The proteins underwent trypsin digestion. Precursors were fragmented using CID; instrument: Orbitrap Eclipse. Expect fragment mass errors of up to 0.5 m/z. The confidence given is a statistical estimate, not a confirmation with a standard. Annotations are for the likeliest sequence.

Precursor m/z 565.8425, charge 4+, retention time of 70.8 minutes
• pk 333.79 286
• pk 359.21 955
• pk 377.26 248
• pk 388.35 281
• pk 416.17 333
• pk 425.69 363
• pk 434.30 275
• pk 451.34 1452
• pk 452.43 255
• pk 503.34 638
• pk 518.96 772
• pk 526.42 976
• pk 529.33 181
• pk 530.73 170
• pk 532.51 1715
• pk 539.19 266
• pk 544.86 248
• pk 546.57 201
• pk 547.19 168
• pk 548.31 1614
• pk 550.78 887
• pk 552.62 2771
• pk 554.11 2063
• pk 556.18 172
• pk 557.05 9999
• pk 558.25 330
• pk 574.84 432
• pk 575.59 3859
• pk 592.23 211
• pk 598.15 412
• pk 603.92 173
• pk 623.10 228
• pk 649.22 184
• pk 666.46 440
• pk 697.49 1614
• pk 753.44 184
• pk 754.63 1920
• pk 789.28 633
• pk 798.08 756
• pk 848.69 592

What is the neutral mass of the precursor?
2259.341 Da. Working: subtract the proton mass 1.00728 from the m/z, then multiply by 4.

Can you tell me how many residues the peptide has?
Residues: 12.

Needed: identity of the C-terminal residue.
Lysine, K.

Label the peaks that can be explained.
mz,ion
451.34,y1
666.46,y3
333.79,y3^2
377.26,y4^2
518.96,b4^2
575.59,b5^2
697.49,b7^2
754.63,b8^2
798.08,b9^2
848.69,b10^2
548.31,y2-NH3
452.43,y1 iso1

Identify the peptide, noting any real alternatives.
[TMTpro]-K[TMTpro]VAEIPFNSTNK[TMTpro]
Certainty: confident, 99%

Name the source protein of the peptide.
Sodium/potassium-transporting ATPase subunit alpha-2 (Atp1a2, Q6PIE5), residues 474 to 485 (shared; other genes: 3).

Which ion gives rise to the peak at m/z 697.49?
m/z 697.49 is identified as b7^2, representing the first 7 residues (KVAEIPF), charge 2+.

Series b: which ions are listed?
b4, b5, b7, b8, b9 and b10.

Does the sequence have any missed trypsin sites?
1, C-terminal to K1.